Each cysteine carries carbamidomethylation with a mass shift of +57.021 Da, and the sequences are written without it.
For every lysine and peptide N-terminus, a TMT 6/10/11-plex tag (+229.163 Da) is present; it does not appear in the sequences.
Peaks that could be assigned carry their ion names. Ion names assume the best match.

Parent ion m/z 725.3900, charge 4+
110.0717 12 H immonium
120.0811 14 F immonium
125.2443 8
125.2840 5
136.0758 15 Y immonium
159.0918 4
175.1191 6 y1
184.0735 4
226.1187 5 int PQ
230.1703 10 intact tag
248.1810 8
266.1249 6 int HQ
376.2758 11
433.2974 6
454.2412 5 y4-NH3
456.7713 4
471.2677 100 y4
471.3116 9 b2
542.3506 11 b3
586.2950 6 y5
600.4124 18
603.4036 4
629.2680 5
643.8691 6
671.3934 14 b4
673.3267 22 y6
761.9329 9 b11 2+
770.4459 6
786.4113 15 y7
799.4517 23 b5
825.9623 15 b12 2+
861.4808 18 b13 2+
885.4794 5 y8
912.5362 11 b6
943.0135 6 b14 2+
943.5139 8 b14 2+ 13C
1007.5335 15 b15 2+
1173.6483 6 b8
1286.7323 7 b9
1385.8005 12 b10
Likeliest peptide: LQAEQLFNLVHQAYEVLSDPQAR (99%)
Calculated mass: 2897.5238 Da
Precursor mass error: +2.4 ppm
Bonds covered: 18 of 22
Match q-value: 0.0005
Species: Gadus morhua
Observed mass: 2897.531 Da
Order not fixed by the main ion series: L1-Q2, F7-N8, P20-A22

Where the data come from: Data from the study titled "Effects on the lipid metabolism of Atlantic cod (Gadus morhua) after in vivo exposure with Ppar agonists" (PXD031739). This sample is of Gadus morhua origin. Sample details: material: liver. Cleaved with trypsin. The mass spectrometer used was Q Exactive, with HCD as the fragmentation method.